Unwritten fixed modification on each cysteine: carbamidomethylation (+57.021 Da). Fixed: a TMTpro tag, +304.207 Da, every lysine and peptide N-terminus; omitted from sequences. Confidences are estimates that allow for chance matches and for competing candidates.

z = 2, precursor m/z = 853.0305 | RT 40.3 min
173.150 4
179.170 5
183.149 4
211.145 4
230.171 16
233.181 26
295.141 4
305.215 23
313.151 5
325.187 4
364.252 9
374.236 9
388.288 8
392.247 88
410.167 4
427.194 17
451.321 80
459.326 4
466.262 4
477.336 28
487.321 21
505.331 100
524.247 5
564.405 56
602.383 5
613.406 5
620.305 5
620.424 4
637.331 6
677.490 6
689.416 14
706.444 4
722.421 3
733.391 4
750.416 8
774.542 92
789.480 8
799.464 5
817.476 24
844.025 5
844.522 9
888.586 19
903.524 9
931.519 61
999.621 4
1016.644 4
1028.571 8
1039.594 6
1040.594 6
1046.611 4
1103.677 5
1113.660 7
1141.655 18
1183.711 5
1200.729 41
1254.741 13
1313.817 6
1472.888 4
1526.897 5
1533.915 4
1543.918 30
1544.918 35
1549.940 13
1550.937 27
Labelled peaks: 505.33: b2+; 774.54: y4+; 392.25: b1+; 451.32: y1+; 931.52: b6+; 564.41: y2+; 1200.73: y8+; 477.34: a2+; 817.48: b5+; 305.22: intact tag; 487.32: b2-H2O+; 888.59: y5+; 1141.66: b8+; 427.19: internal PSQN; 689.42: b4+; 1254.74: b9+; 844.52: prec-NH3++; 364.25: a1+; 903.52: a6+; 1028.57: b7+; 789.48: a5+; 1113.66: a8+; 677.49: y3+; 637.33: internal PSQNPI; 1313.82: y9+; 1103.68: y7+; 844.03: prec-H2O++; 1183.71: y8-NH3+; 313.15: internal PSQ; 524.25: internal PSQNP; 602.38: b3+; 799.46: b5-H2O+; 183.15: internal LP-CO; 1016.64: y6+; 325.19: internal NPI; 999.62: y6-NH3+; 295.14: internal PSQ-H2O; 211.15: internal LP
Sequences that fit:
  SLPSQNPILK, confident, 99%
Monoisotopic mass: 1704.0431 Da
Cleavages seen: 9 of 9
Protein's organism: Homo sapiens

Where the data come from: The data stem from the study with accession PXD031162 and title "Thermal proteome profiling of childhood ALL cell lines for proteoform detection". Organism of origin: Homo sapiens. Conditions of this sample: material: cells; health: childhood B cell precursor acute lymphoblastic leukemia; extract: soluble protein after heat treatment; fraction: 56. The peptides result from digestion with trypsin. Instrument used: Q Exactive HF. Fragmentation used: HCD.